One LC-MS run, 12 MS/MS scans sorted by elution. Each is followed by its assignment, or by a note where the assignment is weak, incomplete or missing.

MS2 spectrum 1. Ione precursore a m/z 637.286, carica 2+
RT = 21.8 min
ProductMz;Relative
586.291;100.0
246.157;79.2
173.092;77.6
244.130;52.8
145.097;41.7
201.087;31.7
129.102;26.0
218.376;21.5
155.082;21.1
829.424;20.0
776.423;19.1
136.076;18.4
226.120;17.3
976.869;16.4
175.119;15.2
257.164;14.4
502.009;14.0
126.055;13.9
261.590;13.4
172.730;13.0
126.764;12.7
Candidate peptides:
- AEEDSGVPQDAR, 90%
Modified residues: none
Precursor neutral mass: 1272.557 Da
Assigned peaks:
173.092	a2
175.119	y1
201.087	b2
226.120	PQ internal
244.130	SGV internal
246.157	y2
586.291	y5
829.424	y8

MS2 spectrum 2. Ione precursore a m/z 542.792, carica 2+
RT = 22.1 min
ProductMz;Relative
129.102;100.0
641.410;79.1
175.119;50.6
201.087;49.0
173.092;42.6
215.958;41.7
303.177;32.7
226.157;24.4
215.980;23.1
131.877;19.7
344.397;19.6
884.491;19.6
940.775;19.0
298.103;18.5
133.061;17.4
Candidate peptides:
- AEDQPLKGAR, 85%
Modified residues: none
Precursor neutral mass: 1083.569 Da
Peptide ends: one end was not made by the enzyme
Assigned peaks:
173.092	a2
175.119	y1
201.087	b2
298.103	b3-H2O
303.177	y3
641.410	y6
884.491	y8

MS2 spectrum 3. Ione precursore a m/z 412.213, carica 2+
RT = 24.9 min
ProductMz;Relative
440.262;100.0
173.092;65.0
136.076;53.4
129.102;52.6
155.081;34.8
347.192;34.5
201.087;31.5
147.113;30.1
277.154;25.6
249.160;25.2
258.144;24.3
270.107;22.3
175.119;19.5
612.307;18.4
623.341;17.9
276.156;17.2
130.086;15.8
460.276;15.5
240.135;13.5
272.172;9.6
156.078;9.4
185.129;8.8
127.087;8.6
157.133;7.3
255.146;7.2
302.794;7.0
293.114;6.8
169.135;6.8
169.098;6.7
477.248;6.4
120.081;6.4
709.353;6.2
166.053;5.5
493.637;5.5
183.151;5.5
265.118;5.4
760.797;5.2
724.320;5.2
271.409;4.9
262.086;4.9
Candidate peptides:
- AEYLAEK, 99%
Modified residues: none
Precursor neutral mass: 822.411 Da
Peptide ends: one end was not made by the enzyme
Assigned peaks:
129.102	y1-H2O
130.086	y1-NH3
136.076	imm. Y
147.113	y1
157.133	LA-CO internal
173.092	a2
185.129	LA internal
201.087	b2
249.160	YL-CO internal
258.144	y2-H2O
265.118	EY-CO internal
276.156	y2
277.154	YL internal
293.114	EY internal
347.192	y3
460.276	y4
623.341	y5

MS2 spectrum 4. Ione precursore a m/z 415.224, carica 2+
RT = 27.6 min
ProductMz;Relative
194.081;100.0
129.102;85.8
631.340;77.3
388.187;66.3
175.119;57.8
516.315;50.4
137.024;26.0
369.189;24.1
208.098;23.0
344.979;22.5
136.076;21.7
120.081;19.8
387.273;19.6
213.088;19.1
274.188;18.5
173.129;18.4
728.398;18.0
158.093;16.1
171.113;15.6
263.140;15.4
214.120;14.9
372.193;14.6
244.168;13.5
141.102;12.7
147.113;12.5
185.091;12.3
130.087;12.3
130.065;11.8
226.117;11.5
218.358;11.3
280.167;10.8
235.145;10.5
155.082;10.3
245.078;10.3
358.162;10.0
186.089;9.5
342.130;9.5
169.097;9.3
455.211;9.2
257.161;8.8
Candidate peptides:
- TPDELVR, 99%
Modified residues: none
Precursor neutral mass: 828.433 Da
Peptide ends: one end was not made by the enzyme
Assigned peaks:
158.093	y1-NH3
171.113	a2
175.119	y1
257.161	y2-NH3
274.188	y2
342.130	PDE internal
358.162	DEL internal
387.273	y3
516.315	y4
631.340	y5
728.398	y6

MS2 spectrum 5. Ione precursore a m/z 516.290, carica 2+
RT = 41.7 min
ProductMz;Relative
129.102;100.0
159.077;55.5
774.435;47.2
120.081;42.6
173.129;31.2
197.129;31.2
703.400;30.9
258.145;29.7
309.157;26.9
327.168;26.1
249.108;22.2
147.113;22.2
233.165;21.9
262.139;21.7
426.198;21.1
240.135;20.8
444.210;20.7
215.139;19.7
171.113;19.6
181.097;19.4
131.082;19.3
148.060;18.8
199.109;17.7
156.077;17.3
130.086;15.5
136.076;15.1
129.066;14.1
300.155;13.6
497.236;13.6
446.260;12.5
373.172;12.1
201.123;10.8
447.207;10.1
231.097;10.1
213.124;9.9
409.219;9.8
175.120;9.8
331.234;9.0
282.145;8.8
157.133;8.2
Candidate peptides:
- TGVAGSLDAIK, 99%
Modified residues: none
Precursor neutral mass: 1030.565 Da
Peptide ends: one end was not made by the enzyme
Assigned peaks:
129.102	y1-H2O
130.086	y1-NH3
131.082	a2
147.113	y1
159.077	b2
240.135	b3-H2O
258.145	b3
300.155	LDA internal
331.234	y3
373.172	GSLD internal
446.260	y4
703.400	y7
774.435	y8

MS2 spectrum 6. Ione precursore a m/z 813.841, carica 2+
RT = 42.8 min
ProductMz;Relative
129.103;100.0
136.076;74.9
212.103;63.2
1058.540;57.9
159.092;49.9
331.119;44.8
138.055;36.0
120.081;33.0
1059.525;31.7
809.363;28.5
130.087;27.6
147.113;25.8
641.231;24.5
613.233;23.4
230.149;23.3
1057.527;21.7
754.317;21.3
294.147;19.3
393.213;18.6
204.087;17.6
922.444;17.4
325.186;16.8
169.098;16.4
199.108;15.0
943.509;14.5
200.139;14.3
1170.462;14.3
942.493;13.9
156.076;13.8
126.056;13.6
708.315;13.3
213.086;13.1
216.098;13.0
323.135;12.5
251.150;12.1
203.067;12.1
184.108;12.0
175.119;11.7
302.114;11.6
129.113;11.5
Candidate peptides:
- SDWDHLTGEEYM[Oxidation]K, 99%
Modified residues: oxidation on M12
Precursor neutral mass: 1625.667 Da
Peptide ends: one end was not made by the enzyme
Assigned peaks:
129.103	y1-H2O
130.087	y1-NH3
136.076	imm. Y
147.113	y1
159.092	imm. W
203.067	b2
230.149	y2-CH4SO
294.147	y2
393.213	y3-CH4SO
613.233	a5
641.231	b5
708.315	y6-CH4SO
754.317	b6
809.363	y7-CH4SO
1170.462	b10

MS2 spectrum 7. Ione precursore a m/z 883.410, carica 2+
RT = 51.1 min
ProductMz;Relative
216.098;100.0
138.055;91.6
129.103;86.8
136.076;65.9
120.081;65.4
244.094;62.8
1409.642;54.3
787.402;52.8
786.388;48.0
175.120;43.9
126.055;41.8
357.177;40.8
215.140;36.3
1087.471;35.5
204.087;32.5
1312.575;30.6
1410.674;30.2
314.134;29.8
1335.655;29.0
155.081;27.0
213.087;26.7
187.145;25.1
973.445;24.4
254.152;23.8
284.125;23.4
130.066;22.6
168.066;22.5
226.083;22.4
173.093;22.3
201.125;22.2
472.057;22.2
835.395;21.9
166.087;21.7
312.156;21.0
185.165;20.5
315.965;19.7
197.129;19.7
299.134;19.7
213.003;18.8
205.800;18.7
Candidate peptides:
- NELPPQDADWYYVR, 80%
Precursor neutral mass: 1764.805 Da
Assigned peaks:
136.076	imm. Y
175.120	y1
216.098	a2
226.083	b2-H2O
244.094	b2
357.177	b3
786.388	y5
1087.471	y8
1312.575	y10
1409.642	y11

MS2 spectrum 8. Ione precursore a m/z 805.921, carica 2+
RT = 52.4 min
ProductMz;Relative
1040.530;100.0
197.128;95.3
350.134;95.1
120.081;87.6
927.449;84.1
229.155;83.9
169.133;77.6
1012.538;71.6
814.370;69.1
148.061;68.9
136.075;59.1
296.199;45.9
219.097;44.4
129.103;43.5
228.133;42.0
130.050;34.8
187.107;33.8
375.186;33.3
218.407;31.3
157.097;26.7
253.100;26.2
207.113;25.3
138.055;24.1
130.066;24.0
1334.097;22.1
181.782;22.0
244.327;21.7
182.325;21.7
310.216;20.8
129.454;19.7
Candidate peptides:
- EGRQDVEILPVVGAE, 90%
Modified residues: none
Precursor neutral mass: 1609.827 Da
Peptide ends: one end was not made by the enzyme
Assigned peaks:
130.050	y1-H2O
148.061	y1
219.097	y2
228.133	VGA internal
375.186	y4
814.370	b7
927.449	b8
1012.538	a9
1040.530	b9

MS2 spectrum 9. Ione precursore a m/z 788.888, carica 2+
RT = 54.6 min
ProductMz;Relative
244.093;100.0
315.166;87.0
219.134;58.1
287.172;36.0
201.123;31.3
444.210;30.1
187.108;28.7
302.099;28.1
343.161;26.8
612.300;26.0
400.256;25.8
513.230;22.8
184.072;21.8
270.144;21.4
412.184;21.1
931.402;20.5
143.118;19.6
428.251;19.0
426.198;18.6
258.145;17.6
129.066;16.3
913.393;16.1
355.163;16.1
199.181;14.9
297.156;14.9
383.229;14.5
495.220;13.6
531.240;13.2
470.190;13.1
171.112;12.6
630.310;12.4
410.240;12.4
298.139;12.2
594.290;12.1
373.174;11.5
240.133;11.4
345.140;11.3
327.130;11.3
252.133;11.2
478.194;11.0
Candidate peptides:
- AGDVTSVDEGIGSGLLS, 99%
Modified residues: none
Precursor neutral mass: 1575.761 Da
Peptide ends: one end was not made by the enzyme
Assigned peaks:
129.066	b2
143.118	GI-CO internal
171.112	GI internal
187.108	SV internal
201.123	y2-H2O
219.134	y2
240.133	IGS-H2O internal
244.093	b3
258.145	IGS internal
302.099	DEG internal
315.166	a4
343.161	b4
373.174	GDVT internal
426.198	b5-H2O
444.210	b5
513.230	b6-H2O
531.240	b6
612.300	b7-H2O
630.310	b7
913.393	b10-H2O
931.402	b10

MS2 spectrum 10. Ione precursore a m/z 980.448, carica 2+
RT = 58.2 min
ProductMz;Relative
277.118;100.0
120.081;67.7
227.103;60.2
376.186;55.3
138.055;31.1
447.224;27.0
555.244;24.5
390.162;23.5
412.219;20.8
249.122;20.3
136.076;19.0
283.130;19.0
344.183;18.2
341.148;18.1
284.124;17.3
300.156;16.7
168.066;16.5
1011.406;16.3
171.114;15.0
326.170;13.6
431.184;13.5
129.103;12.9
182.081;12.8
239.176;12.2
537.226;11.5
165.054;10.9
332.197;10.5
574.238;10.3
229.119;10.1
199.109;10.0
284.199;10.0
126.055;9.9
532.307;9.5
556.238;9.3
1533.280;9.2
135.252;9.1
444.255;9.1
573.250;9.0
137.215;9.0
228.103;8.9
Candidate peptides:
- FEVALPEYPEGGVDSSTY, 85%
Modified residues: none
Precursor neutral mass: 1958.881 Da
Peptide ends: one end was not made by the enzyme
Assigned peaks:
120.081	imm. F
136.076	imm. Y
171.114	VA internal
182.081	y1
199.109	PE-CO internal
227.103	PE internal
229.119	EV internal
249.122	a2
277.118	b2
283.130	y2
284.124	PEG internal
284.199	VAL internal
300.156	EVA internal
341.148	PEGG internal
376.186	b3
447.224	b4
555.244	PEGGVD internal

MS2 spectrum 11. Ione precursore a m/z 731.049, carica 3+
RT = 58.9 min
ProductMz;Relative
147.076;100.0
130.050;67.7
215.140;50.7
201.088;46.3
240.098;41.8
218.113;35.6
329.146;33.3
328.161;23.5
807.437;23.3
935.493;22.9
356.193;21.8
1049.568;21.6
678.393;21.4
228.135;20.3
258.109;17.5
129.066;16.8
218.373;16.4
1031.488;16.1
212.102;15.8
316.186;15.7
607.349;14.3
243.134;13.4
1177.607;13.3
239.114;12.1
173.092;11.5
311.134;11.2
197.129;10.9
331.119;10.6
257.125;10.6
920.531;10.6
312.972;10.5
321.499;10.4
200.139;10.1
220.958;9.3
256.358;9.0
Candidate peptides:
- ELPGPKQVAEQLAEQVQQAQ, 90%
Modified residues: none
Precursor neutral mass: 2190.125 Da
Peptide ends: one end was not made by the enzyme
Assigned peaks:
129.066	y1-H2O
130.050	y1-NH3
147.076	y1
200.139	QV-CO internal
201.088	y2-NH3
215.140	a2
218.113	y2
228.135	QV internal
240.098	EQ-H2O internal
243.134	b2
257.125	QQ internal
258.109	EQ internal
328.161	y3-H2O
329.146	y3-NH3
356.193	QVQ internal
920.531	b9
1049.568	b10
1177.607	b11

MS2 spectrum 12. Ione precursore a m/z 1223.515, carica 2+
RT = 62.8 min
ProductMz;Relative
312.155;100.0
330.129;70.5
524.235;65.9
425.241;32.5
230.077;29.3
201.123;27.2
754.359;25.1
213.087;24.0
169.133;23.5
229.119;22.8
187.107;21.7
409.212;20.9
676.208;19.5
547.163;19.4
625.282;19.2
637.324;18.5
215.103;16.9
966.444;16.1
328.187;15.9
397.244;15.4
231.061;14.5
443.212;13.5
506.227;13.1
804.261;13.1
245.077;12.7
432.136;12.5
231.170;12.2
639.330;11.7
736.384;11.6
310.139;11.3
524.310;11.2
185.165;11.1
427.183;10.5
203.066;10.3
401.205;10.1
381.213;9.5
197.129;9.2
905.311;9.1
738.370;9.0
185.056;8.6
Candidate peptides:
- NDSDDEQTEDTPDPVDIVDDVL, 90%
Modified residues: none
Precursor neutral mass: 2445.015 Da
Peptide ends: one end was not made by the enzyme
Assigned peaks:
230.077	b2
231.170	y2
328.187	y3-H2O
432.136	b4
443.212	y4-H2O
547.163	b5
676.208	b6
804.261	b7
905.311	b8

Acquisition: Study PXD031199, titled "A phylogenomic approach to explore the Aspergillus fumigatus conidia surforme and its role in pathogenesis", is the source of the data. Digestion protease: trypsin. Analysis was carried out on Q Exactive HF.